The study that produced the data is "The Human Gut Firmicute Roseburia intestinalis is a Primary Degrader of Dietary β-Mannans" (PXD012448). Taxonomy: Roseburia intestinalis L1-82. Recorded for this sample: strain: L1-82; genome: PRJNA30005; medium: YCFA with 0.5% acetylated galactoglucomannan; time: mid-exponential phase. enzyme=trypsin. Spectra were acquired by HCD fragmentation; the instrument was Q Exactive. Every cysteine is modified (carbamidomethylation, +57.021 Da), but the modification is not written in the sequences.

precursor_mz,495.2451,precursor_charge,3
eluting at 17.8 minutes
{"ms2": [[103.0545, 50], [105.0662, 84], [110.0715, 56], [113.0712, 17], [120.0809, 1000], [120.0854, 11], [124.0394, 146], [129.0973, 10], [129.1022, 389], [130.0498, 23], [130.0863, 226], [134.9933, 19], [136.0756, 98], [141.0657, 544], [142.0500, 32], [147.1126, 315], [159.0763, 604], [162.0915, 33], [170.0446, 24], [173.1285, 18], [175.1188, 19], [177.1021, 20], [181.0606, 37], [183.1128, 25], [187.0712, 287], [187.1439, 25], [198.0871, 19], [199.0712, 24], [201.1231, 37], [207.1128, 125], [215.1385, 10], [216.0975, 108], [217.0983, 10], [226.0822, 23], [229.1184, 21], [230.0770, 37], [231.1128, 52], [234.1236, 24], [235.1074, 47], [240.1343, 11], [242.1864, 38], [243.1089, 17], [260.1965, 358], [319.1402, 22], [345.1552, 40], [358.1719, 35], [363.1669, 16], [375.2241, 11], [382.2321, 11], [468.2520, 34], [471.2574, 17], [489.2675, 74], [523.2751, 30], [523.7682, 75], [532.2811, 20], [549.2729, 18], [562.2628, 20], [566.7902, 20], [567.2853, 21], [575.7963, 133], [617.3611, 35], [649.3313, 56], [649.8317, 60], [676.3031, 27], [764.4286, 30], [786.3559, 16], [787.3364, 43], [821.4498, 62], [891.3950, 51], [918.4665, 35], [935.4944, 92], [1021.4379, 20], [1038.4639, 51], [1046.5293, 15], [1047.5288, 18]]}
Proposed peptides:
1. GEFSQNGFKNDLK (near certain)
Modifications: none
Chemical formula: C65H98N18O22
Monoisotopic mass: 1482.7103 Da
Precursor mass error: +2.1 ppm
Intensity explained: 73%
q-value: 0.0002
Taxon: Roseburia intestinalis
Neutral mass: 1482.713 Da
Order not fixed by the main ion series: G1-E2
Ions assigned: 120.0809 -> immonium F, 129.1022 -> y1-H2O, 130.0863 -> y1-NH3, 147.1126 -> y1, 159.0763 -> a2, 187.0712 -> b2, 198.0871 -> SQ-H2O internal, 201.1231 -> DL-CO internal, 207.1128 -> FS-CO internal, 216.0975 -> SQ internal, 217.0983 -> FS-H2O internal, 229.1184 -> DL internal, 230.0770 -> ND internal, 235.1074 -> FS internal, 242.1864 -> y2-H2O, 243.1089 -> QN internal, 260.1965 -> y2, 319.1402 -> NGF internal, 345.1552 -> FSQ-H2O internal, 358.1719 -> KND internal, 363.1669 -> FSQ internal, 375.2241 -> y3, 468.2520 -> y8^2+, 471.2574 -> y4-H2O, 489.2675 -> y4, 523.2751 -> y9-H2O^2+, 523.7682 -> y9-NH3^2+, 532.2811 -> y9^2+, 566.7902 -> y10-H2O^2+, 567.2853 -> y10-NH3^2+, 575.7963 -> y10^2+, 617.3611 -> y5, 649.3313 -> y11^2+, 649.8317 -> y11^2+ isotope, 764.4286 -> y6, 821.4498 -> y7, 918.4665 -> y8-NH3, 935.4944 -> y8, 1046.5293 -> y9-NH3, 1047.5288 -> y9-NH3 isotope